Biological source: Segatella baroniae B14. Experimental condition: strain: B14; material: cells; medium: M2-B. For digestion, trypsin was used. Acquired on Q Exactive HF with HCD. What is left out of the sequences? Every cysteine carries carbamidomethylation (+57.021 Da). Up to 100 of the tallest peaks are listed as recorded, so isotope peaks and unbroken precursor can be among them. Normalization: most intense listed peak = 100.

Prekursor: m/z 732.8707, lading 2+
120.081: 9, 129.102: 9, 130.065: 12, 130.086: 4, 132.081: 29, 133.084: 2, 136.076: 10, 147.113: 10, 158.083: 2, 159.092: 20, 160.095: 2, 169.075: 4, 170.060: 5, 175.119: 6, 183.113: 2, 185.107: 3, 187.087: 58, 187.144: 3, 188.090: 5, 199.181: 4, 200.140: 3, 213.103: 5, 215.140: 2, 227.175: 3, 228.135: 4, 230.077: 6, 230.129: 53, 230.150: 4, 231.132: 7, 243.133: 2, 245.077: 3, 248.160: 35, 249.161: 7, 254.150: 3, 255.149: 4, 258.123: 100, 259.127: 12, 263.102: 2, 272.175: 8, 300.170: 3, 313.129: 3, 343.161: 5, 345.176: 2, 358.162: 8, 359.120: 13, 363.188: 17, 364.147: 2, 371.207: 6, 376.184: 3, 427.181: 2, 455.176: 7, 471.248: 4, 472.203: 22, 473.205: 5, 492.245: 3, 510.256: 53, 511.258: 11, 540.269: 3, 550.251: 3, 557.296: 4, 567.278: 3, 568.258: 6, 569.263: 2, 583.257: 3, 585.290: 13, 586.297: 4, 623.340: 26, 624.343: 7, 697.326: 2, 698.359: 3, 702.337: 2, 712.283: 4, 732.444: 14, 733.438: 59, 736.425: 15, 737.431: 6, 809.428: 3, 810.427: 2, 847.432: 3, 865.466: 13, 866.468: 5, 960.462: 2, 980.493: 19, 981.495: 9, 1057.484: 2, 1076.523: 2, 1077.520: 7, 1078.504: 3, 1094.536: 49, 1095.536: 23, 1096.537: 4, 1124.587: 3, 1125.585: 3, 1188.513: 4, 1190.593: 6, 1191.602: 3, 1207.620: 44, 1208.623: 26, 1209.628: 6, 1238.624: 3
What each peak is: 258.123 -> b2, 230.129 -> a2, 510.256 -> y4, 1094.536 -> y9, 1207.620 -> y10, 248.160 -> y2, 1208.623 -> y10 13C, 623.340 -> y5, 1095.536 -> y9 13C, 472.203 -> internal LNDE, 159.092 -> imm(W), 980.493 -> y8, 363.188 -> y3, 736.425 -> y6, 865.466 -> y7, 359.120 -> internal NDE, 259.127 -> b2 13C, 511.258 -> y4 13C, 147.113 -> y1, 129.102 -> y1-18, 981.495 -> y8 13C, 120.081 -> imm(F), 358.162 -> internal DEL, 272.175 -> internal WL-28, 231.132 -> a2 13C, 624.343 -> y5 13C, 249.161 -> y2 13C, 371.207 -> b3, 1209.628 -> y10 13C2, 737.431 -> y6 13C, 1190.593 -> y10-17, 230.077 -> internal ND, 343.161 -> internal LND, 866.468 -> y7 13C, 473.205 -> internal LNDE 13C, 130.086 -> y1-17, 199.181 -> internal LI-28, 1096.537 -> y9 13C2, 228.135 -> internal LN, 471.248 -> internal DELI, 230.150 -> y2-18, 1191.602 -> y10-17 13C, 492.245 -> y4-18, 245.077 -> internal DE, 200.140 -> internal LN-28, 300.170 -> internal WL, 376.184 -> internal IFD, 227.175 -> internal LI, 583.257 -> b5-17, 1076.523 -> y9-18, 243.133 -> internal EL, 345.176 -> y3-18, 215.140 -> internal EL-28, 263.102 -> internal FD, 160.095 -> imm(W) 13C
Suggested sequence: AWLNDELIFDTK
How sure: 0.99
Modifications: none | Formula: C68H101N15O21 | Precursor mass error: -1.9 ppm | Backbone bonds with an ion: 10 of 11 | From protein: non-reducing end alpha-L-arabinofuranosidase (PBR_0794, D8E0G9) | Residues: 692-703 | Taxon: Segatella baroniae | Precursor neutral mass: 1463.727 Da